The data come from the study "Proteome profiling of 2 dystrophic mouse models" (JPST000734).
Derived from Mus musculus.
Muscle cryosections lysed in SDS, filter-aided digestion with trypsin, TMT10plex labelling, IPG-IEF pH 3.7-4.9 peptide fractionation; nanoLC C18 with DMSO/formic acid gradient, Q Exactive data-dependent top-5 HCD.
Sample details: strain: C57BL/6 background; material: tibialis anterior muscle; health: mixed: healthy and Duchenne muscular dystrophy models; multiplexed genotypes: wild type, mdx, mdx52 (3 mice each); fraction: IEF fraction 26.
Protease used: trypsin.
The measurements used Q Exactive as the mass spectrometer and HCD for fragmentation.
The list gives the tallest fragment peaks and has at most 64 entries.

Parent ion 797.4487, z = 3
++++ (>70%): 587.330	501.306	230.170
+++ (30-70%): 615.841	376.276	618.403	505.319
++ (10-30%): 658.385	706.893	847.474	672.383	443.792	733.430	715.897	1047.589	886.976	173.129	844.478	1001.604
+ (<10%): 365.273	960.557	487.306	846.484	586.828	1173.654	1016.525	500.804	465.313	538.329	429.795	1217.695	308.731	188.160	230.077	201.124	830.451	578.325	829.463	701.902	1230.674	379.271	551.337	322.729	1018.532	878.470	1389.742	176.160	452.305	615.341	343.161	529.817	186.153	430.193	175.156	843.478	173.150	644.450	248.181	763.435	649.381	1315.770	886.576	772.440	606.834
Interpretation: [TMT6plex]-GK[TMT6plex]LEDGDGISLNDIEK[TMT6plex], probability 99%
Chemical formula: C95[13C]12H179N22[15N]3O35
Calculated monoisotopic mass: 2389.3309 Da
Share of listed intensity explained: 82%
Cleavages seen: 14 of 15
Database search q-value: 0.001
Protein match: CBP80/20-dependent translation initiation factor (Ctif, Q6PEE2)
Taxon: Mus musculus
Ions assigned: 173.129: internal-IS-CO | 201.124: internal-IS | 230.077: internal-ND | 230.170: intact tag | 322.729: b2^2+ | 343.161: internal-LND | 376.276: y1 | 379.271: b3^2+ | 430.193: internal-SLND | 443.792: b4^2+ | 487.306: y2-H2O | 501.306: b5^2+ | 505.319: y2 | 529.817: b6^2+ | 578.325: b7-H2O^2+ | 587.330: b7^2+ | 606.834: b8-H2O^2+ | 615.841: b8^2+ | 618.403: y3 | 644.450: b2 | 672.383: b9^2+ | 706.893: b10-H2O^2+ | 715.897: b10^2+ | 733.430: y4 | 763.435: b11-H2O^2+ | 772.440: b11^2+ | 829.463: b12^2+ | 830.451: y5-NH3 | 847.474: y5 | 878.470: b13-NH3^2+ | 886.576: b4 | 886.976: b13^2+ | 960.557: y6 | 1001.604: b5 | 1047.589: y7 | 1173.654: b7 | 1217.695: y9 | 1230.674: b8 | 1389.742: y11